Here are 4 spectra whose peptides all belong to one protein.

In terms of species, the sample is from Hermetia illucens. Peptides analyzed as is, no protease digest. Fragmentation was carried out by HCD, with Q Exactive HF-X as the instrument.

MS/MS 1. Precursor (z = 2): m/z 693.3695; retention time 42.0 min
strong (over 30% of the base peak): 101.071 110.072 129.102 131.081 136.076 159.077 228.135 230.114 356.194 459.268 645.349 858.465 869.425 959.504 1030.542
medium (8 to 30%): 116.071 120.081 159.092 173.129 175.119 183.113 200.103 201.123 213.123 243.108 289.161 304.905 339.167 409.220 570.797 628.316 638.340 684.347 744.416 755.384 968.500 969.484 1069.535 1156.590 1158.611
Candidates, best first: {"LNQATNVWGINR": 0.99}
Fragment ions: 175.119 = y1, 289.161 = y2, 459.268 = y4, 645.349 = y5, 744.416 = y6, 858.465 = y7, 959.504 = y8, 1030.542 = y9, 1158.611 = y10, 228.135 = b2, 356.194 = b3, 628.316 = y5-NH3, 570.797 = y10-H2O++, 339.167 = b3-NH3, 409.220 = b4-H2O, 200.103 = internal QA, 243.108 = internal NQ, 101.071 = immonium Q, 159.092 = immonium W

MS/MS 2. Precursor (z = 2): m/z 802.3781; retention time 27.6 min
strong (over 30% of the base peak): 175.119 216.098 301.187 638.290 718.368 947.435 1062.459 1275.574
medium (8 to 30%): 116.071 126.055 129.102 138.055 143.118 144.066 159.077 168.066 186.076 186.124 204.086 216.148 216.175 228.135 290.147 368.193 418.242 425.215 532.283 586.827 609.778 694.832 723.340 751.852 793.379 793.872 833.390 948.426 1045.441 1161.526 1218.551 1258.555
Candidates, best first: {"TGGIGGVDNDWNKDR": 0.99}
Fragment ions: 175.119 = y1, 290.147 = y2, 418.242 = y3, 532.283 = y4, 718.368 = y5, 833.390 = y6, 947.435 = y7, 1062.459 = y8, 1161.526 = y9, 1218.551 = y10, 609.778 = y10++, 1275.574 = y11, 638.290 = y11++, 694.832 = y12++, 723.340 = y13++, 751.852 = y14++, 159.077 = b2, 216.098 = b3, 1045.441 = y8-NH3, 1258.555 = y11-NH3, 368.193 = b5-H2O, 425.215 = b6-H2O, 793.379 = precursor-H2O++, 793.872 = precursor-NH3++, 228.135 = internal GGI

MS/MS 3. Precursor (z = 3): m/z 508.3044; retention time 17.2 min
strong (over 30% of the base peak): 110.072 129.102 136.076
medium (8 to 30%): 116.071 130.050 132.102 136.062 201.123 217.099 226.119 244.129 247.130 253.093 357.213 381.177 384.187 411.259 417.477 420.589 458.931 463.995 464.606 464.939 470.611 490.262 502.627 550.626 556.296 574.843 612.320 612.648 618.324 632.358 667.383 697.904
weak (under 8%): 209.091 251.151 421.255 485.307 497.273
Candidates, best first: {"KDKIKDKGIIHDL": 0.99}
Fragment ions: 132.102 = y1, 247.130 = y2, 384.187 = y3, 497.273 = y4, 667.383 = y6, 697.904 = y12++, 244.129 = b2, 485.307 = b4, 226.119 = b2-H2O, 502.627 = precursor-NH3+++, 357.213 = internal DKI, 421.255 = internal GIIH, 110.072 = immonium H

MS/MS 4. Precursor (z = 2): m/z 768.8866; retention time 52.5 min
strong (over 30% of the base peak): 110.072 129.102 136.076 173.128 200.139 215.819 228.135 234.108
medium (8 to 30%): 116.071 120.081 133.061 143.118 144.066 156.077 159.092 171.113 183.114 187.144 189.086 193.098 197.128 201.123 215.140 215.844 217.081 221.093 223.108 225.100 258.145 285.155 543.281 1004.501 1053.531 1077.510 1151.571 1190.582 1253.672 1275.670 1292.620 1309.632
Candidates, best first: {"NLGTFGTDRDLITN": 0.99}
Fragment ions: 133.061 = y1, 234.108 = y2, 1004.501 = y9, 1151.571 = y10, 1309.632 = y12, 228.135 = b2, 285.155 = b3, 1077.510 = b10, 1190.582 = b11, 217.081 = y2-NH3, 1292.620 = y12-NH3, 200.139 = a2, 120.081 = immonium F

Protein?
Uncharacterized protein (HERILL_LOCUS7870, A0A7R8UQ69).

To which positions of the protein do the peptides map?
KDKIKDKGIIHDL (16-28), LNQATNVWGINR (150-161), NLGTFGTDRDLITN (162-175), TGGIGGVDNDWNKDR (230-244).

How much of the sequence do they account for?
15% of the sequence (54 out of 369 residues).